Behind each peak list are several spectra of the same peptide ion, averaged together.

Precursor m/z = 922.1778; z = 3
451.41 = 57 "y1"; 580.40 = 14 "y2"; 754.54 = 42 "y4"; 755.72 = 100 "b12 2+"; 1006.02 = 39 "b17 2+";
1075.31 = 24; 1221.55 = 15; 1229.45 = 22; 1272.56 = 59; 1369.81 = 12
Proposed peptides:
* [iTRAQ8plex]-ELLSAGHAVTILTVGDESSEK[iTRAQ8plex] [tentative, 60%]

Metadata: Species sampled: Arabidopsis thaliana. The fragments were produced by CID. Fragment tolerance: 0.5 m/z.